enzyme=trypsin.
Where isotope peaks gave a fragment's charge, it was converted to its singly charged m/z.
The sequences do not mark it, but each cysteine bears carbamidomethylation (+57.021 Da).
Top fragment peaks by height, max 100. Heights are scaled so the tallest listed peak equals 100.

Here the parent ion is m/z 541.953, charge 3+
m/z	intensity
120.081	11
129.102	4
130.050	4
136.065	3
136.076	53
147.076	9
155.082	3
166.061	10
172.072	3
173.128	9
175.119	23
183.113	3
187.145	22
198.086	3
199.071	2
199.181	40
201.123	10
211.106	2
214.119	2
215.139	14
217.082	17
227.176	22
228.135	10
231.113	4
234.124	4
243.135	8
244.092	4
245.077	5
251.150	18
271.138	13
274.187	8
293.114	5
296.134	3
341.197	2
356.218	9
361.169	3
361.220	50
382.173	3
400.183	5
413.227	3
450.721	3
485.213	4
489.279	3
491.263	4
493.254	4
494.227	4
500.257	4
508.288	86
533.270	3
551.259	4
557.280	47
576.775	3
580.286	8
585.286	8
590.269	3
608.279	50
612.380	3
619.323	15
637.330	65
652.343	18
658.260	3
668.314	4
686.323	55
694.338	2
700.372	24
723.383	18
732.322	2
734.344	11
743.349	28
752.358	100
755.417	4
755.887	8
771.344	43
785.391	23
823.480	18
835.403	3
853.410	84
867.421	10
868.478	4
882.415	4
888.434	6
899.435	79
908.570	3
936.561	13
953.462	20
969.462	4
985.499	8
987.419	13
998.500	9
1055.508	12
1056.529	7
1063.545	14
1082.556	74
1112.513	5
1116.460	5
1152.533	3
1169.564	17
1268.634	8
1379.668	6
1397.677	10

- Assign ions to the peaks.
  175.12 (y1+), 413.23 (y3+), 500.26 (y4+), 557.28 (y5+), 686.32 (y6+), 785.39 (y7+), 899.44 (y8+), 998.50 (y9+), 1169.56 (y11+), 585.29 (y11++), 1268.63 (y12+), 1397.68 (y13+), 755.89 (y14++), 227.18 (b2+), 356.22 (b3+), 668.31 (y6-H2O+), 882.42 (y8-NH3+), 1152.53 (y11-NH3+), 576.78 (y11-NH3++), 1379.67 (y13-H2O+), 199.18 (a2+), 271.14 (internal VNG), 400.18 (internal EVNG)

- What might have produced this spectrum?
  ILEVNGVNVEGSTHR, high, 99%

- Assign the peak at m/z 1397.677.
  Identity of m/z 1397.677: y13+ - the last 13 residues (EVNGVNVEGSTHR), charge 1+.

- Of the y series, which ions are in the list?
  y1, y3, y4, y5, y6, y7, y8, y9, y11, y12, y13 and y14.

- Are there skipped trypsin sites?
  There are none.

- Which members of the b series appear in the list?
  b2 and b3.